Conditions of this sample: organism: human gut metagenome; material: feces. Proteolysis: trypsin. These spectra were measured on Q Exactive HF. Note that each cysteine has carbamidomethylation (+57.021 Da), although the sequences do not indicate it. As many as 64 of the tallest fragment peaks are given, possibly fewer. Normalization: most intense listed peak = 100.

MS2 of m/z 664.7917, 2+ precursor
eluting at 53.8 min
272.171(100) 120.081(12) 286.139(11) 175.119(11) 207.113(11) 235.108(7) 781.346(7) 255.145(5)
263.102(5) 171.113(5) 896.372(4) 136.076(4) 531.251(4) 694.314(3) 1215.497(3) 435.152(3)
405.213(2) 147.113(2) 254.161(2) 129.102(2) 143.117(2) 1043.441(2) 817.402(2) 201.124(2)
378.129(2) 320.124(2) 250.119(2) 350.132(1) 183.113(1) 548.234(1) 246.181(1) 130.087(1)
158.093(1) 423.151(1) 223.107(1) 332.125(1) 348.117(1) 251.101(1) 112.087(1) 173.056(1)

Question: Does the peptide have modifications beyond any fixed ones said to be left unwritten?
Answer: Nope.

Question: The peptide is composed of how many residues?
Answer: It has 12 residues.

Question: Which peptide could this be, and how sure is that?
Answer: {"IGDFDSYGSDPR": "99%"}

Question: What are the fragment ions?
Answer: {"imm R-NH3": 112.09, "imm F": 120.08, "imm Y": 136.08, "a2": 143.12, "y1-NH3": 158.09, "b2": 171.11, "internal GD": 173.06, "y1": 175.12, "internal SY-CO": 223.11, "internal DF-CO": 235.11, "internal SY": 251.10, "y2-H2O": 254.16, "y2-NH3": 255.15, "internal DF": 263.10, "y2": 272.17, "b3": 286.14, "internal GDF": 320.12, "internal FDS-H2O": 332.13, "internal FDS": 350.13, "internal DFD": 378.13, "internal DSYG": 423.15, "internal GDFD": 435.15, "y5": 531.25, "b5": 548.23, "y6": 694.31, "y7": 781.35, "y8": 896.37, "y9": 1043.44, "y11": 1215.50}

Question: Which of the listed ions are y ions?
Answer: y1, y2, y5, y6, y7, y8, y9 and y11.

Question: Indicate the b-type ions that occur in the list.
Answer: b2, b3 and b5.

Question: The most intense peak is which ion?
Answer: The ion y2 accounts for m/z 272.171: the last 2 residues (PR), charge 1+.